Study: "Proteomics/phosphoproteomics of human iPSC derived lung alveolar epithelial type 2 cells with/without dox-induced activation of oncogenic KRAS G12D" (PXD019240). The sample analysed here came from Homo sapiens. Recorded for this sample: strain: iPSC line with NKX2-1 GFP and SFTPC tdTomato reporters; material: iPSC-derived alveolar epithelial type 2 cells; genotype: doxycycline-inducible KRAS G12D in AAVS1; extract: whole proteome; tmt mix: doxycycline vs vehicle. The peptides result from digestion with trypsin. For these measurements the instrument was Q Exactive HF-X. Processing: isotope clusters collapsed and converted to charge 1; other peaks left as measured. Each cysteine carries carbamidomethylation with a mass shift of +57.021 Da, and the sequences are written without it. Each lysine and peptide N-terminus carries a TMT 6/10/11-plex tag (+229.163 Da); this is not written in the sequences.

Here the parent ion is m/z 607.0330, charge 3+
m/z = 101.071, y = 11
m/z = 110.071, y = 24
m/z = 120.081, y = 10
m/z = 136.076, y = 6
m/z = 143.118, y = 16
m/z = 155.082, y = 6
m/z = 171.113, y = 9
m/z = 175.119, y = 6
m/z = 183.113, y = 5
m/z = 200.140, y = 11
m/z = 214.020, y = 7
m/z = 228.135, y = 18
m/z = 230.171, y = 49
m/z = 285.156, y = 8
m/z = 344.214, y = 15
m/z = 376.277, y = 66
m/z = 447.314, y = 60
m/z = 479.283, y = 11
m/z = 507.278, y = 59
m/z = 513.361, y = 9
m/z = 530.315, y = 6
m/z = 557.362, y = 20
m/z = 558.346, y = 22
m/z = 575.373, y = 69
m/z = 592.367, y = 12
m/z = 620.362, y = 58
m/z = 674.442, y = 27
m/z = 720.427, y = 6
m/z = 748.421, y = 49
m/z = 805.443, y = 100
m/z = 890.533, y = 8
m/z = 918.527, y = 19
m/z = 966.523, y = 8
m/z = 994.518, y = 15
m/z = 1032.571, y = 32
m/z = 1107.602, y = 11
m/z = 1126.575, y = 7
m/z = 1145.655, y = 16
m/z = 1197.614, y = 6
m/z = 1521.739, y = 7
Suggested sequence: NYIQGINLVQAK
How sure: 0.99
Other possibilities: none
Mods: only the fixed ones; Molecular formula: C77[13C]8H141N19[15N]2O22; Monoisotopic mass: 1818.0769 Da; Precursor mass error: +0.1 ppm; Cleavages seen: 11 of 11; Species: Homo sapiens; Residues whose order the peaks leave open: none
Peak labels:
m/z = 101.071, y = 11, ion = imm. Q
m/z = 110.071, y = 24, ion = ?
m/z = 120.081, y = 10, ion = ?
m/z = 136.076, y = 6, ion = imm. Y
m/z = 143.118, y = 16, ion = int(GI-CO)
m/z = 155.082, y = 6, ion = ?
m/z = 171.113, y = 9, ion = int(GI)
m/z = 175.119, y = 6, ion = ?
m/z = 183.113, y = 5, ion = ?
m/z = 200.140, y = 11, ion = int(IN-CO)
m/z = 214.020, y = 7, ion = ?
m/z = 228.135, y = 18, ion = int(IN)
m/z = 230.171, y = 49, ion = intact tag
m/z = 285.156, y = 8, ion = int(GIN)
m/z = 344.214, y = 15, ion = b1+
m/z = 376.277, y = 66, ion = y1+
m/z = 447.314, y = 60, ion = y2+
m/z = 479.283, y = 11, ion = a2+
m/z = 507.278, y = 59, ion = b2+
m/z = 513.361, y = 9, ion = ?
m/z = 530.315, y = 6, ion = ?
m/z = 557.362, y = 20, ion = y3-H2O+
m/z = 558.346, y = 22, ion = y3-NH3+
m/z = 575.373, y = 69, ion = y3+
m/z = 592.367, y = 12, ion = a3+
m/z = 620.362, y = 58, ion = b3+
m/z = 674.442, y = 27, ion = y4+
m/z = 720.427, y = 6, ion = a4+
m/z = 748.421, y = 49, ion = b4+
m/z = 805.443, y = 100, ion = b5+
m/z = 890.533, y = 8, ion = a6+
m/z = 918.527, y = 19, ion = b6+
m/z = 966.523, y = 8, ion = ?
m/z = 994.518, y = 15, ion = ?
m/z = 1032.571, y = 32, ion = b7+
m/z = 1107.602, y = 11, ion = ?
m/z = 1126.575, y = 7, ion = ?
m/z = 1145.655, y = 16, ion = b8+
m/z = 1197.614, y = 6, ion = ?
m/z = 1521.739, y = 7, ion = ?